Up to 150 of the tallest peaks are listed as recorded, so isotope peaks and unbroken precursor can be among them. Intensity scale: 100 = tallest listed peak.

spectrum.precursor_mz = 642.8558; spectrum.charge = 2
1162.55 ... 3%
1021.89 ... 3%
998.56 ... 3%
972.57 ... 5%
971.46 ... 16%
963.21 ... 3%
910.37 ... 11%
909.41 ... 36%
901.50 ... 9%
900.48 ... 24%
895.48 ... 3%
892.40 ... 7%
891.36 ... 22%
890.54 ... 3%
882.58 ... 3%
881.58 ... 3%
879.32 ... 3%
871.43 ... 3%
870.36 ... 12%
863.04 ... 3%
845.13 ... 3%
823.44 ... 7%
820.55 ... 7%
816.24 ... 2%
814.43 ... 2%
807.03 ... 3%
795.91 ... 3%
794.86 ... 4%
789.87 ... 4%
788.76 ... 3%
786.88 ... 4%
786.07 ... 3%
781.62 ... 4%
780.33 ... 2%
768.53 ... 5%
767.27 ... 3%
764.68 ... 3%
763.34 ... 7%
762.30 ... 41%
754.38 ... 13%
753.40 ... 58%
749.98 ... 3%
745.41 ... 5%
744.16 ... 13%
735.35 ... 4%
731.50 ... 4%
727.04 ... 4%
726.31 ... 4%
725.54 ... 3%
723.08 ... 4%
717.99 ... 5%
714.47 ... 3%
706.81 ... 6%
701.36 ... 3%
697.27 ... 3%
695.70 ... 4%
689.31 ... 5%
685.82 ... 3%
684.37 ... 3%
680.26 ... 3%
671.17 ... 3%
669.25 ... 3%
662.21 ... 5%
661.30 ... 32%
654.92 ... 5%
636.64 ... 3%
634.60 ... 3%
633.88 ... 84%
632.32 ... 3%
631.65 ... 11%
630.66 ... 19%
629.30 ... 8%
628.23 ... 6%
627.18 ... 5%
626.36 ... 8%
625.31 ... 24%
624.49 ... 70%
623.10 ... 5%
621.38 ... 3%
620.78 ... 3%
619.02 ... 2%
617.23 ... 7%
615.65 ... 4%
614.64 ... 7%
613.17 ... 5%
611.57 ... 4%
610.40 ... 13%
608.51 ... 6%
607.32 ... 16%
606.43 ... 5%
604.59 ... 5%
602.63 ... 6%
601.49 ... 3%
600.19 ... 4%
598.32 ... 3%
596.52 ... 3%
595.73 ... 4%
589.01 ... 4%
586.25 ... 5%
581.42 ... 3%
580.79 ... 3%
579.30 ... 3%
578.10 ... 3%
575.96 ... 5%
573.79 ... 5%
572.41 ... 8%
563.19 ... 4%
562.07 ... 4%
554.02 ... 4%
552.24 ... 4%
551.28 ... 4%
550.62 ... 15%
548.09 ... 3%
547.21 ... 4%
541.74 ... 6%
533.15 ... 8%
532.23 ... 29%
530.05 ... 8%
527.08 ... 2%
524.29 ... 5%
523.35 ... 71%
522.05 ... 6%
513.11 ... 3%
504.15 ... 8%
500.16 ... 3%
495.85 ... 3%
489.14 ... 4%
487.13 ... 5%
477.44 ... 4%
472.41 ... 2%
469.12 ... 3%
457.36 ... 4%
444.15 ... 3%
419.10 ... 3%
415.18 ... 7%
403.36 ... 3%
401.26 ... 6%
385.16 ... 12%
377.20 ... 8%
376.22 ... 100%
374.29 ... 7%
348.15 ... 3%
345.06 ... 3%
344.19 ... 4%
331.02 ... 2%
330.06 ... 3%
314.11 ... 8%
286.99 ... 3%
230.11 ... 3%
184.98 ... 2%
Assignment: ALEAFETFK[TMT6plex] 0.99
Modifications: a TMT 6/10/11-plex tag on K9
Elemental formula: C58[13C]4H94N11[15N]O17
Monoisotopic mass: 1283.6964 Da
Intensity explained: 58%
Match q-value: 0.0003
Protein's organism: Homo sapiens
Observed mass: 1283.697 Da
Ion assignments: 376.22 y1, 523.35 y2, 624.49 y3, 753.40 y4, 900.48 y5, 971.46 y6, 550.62 y7(2+), 314.11 b3, 385.16 b4, 532.23 b5, 661.30 b6, 762.30 b7, 909.41 b8, 735.35 y4-H2O, 891.36 b8-H2O, 607.32 y3-NH3 or y8(2+), 633.88 parent-H2O(2+), 524.29 y2 M+1, 533.15 b5 M+1, 625.31 y3 M+1, 662.21 b6 M+1, 754.38 y4 M+1, 763.34 b7 M+1, 892.40 b8-H2O M+1, 901.50 y5 M+1, 910.37 b8 M+1, 972.57 y6 M+1

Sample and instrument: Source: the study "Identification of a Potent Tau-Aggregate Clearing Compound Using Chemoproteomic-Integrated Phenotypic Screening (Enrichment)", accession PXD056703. Organism of origin: Homo sapiens. Live SH-SY5Y cells treated with probe (5 µM) ± competitor (25 µM) 30 min; lysis, CuAAC click to biotin-azide, MeOH/CHCl3 precipitation, reduction/alkylation, streptavidin enrichment, on-bead trypsin digestion, TMT labelling, fractionation; Orbitrap Fusion Lumos. Recorded for this sample: strain: SH-SY5Y; material: cell lysate; extract: streptavidin enrichment of probe-labelled proteins. Proteins were cut into peptides with trypsin. Data were collected with CID fragmentation on Orbitrap Fusion Lumos. Expect fragment mass errors of up to 0.5 m/z.